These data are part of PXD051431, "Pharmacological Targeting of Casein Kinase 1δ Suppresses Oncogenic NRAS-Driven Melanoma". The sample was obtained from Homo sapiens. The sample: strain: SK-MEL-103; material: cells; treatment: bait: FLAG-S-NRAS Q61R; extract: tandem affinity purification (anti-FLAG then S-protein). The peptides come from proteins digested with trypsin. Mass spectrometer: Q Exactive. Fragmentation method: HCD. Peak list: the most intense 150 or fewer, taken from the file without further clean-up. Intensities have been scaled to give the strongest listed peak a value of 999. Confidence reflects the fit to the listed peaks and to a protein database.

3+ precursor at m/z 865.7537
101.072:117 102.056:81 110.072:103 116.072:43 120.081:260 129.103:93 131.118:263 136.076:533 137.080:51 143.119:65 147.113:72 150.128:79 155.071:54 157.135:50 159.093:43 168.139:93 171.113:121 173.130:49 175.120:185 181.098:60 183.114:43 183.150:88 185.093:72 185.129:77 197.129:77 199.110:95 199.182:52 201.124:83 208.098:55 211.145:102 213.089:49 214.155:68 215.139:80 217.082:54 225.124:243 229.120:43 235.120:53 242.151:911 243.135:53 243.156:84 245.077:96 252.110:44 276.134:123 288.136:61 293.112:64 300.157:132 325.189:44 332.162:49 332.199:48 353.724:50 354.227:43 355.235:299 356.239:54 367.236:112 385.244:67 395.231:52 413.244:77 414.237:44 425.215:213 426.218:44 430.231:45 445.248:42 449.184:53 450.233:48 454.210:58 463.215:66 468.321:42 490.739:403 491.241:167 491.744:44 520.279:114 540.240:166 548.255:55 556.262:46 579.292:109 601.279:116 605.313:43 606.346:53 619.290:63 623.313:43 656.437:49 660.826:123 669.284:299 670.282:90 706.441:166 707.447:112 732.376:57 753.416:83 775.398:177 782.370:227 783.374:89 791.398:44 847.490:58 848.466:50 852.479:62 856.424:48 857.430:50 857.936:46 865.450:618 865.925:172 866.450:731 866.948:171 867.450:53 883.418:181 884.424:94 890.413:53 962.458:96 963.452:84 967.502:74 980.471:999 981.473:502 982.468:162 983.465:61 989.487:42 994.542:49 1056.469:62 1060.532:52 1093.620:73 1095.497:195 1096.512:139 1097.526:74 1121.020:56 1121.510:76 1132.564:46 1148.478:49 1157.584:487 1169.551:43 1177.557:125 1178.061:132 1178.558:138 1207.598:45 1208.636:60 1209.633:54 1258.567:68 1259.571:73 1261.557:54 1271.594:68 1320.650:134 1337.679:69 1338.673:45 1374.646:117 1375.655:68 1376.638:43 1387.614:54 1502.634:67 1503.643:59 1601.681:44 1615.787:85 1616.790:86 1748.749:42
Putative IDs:
#1 IQLIQNHFVDEYDPTIEDSYR: 99%
Mods: none
Elemental formula: C116H171N29O39
Precursor error: +4.0 ppm
Share of listed intensity explained: 56%
Measured neutral mass: 2594.239 Da
Peptide ends: one end was not made by the enzyme
Annotated peaks:
980.47,y8
242.15,b2
136.08,imm. Y
981.47,y8+i
490.74,y8^2
355.24,b3
669.28,y5
120.08,imm. F
225.12,b2-17
782.37,y6
425.22,y3
1095.50,y9
175.12,y1
883.42,y7
491.24,y8^2+i
540.24,y4
982.47,y8+2i
1178.56,y19^2+2i
1320.65,b11-17
1178.06,y19^2+i
1177.56,y19^2
660.83,b11-17^2
171.11,int PT-28
101.07,imm. Q
110.07,imm. H
245.08,int DE
962.46,y8-18
199.11,int PT
884.42,y7+i
670.28,y5+i
783.37,y6+i
1616.79,b13+i
1615.79,b13
243.16,b2+i
102.06,imm. E
215.14,int TI
197.13,int TI-18
1259.57,y10+i
1093.62,b9
185.09,int DP-28
1337.68,b11
1258.57,y10
214.16,a2
1502.63,y12
293.11,int EY
983.47,y8+3i
1208.64,b10
181.10,int PT-18
1503.64,y12+i
847.49,b7
1121.02,y18^2
548.26,y9^2
356.24,b3+i
217.08,int DE-28
1387.61,y11
1209.63,b10+i
243.14,int IE
137.08,imm. Y+i
213.09,int DP
994.54,b8
556.26,int PTIED
1338.67,b11+i
426.22,y3+i
252.11,int NH
491.74,y8^2+2i
1601.68,y13
468.32,b4
1748.75,y14